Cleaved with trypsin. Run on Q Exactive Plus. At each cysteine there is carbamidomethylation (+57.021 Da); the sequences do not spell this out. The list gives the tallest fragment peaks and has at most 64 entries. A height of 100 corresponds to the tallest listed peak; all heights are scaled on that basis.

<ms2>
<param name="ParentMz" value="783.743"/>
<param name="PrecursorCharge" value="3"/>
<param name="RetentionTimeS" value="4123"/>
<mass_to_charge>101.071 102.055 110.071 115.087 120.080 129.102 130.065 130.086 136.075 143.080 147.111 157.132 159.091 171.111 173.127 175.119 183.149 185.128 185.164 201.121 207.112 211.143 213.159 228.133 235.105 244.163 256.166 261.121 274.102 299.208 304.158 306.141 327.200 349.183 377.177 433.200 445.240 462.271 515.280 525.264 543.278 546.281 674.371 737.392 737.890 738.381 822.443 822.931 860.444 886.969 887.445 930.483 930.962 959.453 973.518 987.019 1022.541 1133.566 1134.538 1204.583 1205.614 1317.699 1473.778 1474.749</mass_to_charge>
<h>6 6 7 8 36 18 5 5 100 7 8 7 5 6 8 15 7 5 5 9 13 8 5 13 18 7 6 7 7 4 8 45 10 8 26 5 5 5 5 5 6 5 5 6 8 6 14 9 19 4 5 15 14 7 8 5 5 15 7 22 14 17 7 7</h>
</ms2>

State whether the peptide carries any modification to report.
Modifications to report: none.

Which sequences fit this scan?
AAYALSEGLGVIACIGEKLEER (confidence 0.99)

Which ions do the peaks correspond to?
E immonium = 102.055, a(2) = 115.087, Y immonium = 136.075, b(2) = 143.080, int(AL-CO) = 157.132, int(GL) = 171.111, int(LS-CO) = 173.127, y(1) = 175.119, int(AL) = 185.128, int(VI-CO) = 185.164, int(LS) = 201.121, int(AY-CO) = 207.112, int(VI) = 213.159, int(GLG) = 228.133, int(AY) = 235.105, int(SEG) = 274.102, y(2) = 304.158, b(3) = 306.141, int(GLGV) = 327.200, a(4) = 349.183, b(4) = 377.177, y(3) = 433.200, y(4) = 546.281, y(5) = 674.371, y(13)²⁺ = 737.392, y(13)²⁺ 13C = 737.890, y(15)²⁺ = 822.443, y(7) = 860.444, y(16)²⁺ = 886.969, y(17)²⁺ = 930.483, y(8) = 973.518, y(18)²⁺ = 987.019, y(19)²⁺ = 1022.541, y(9) = 1133.566, y(10) = 1204.583, y(11) = 1317.699, y(13) = 1473.778

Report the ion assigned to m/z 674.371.
m/z 674.371 corresponds to y(5), i.e. the last 5 residues (KLEER), charge 1+.